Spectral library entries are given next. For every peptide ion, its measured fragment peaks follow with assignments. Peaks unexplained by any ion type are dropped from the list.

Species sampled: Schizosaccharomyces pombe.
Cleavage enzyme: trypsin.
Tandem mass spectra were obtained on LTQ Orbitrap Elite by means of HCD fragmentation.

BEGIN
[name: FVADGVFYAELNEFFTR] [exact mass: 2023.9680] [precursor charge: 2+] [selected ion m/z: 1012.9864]
120.081 6 imm(F) | 175.119 3 y1 | 219.149 19 a2 | 247.144 18 b2 | 272.124 3 internal-DGV
276.167 4 y2 | 304.164 4 internal-GVF | 318.181 5 b3 | 343.160 8 internal-VADG | 419.192 5 internal-DGVF
423.235 6 y3 | 433.209 9 b4 | 462.232 4 a5 | 472.221 3 b5-H2O | 490.229 17 b5
561.302 12 a6 | 570.301 6 y4 | 571.290 3 b6-H2O | 589.298 16 b6 | 699.342 3 y5
718.351 3 b7-H2O | 736.365 8 b7 | 813.383 14 y6 | 881.425 3 b8-H2O | 899.427 4 b8
926.473 13 y7 | 1038.496 2 y8-NH3 | 1055.515 22 y8 | 1126.552 42 y9 | 1289.613 47 y10
1436.684 100 y11 | 1592.772 20 y13 | 1707.796 16 y14 | 1778.836 17 y15
END
Reliability: 99%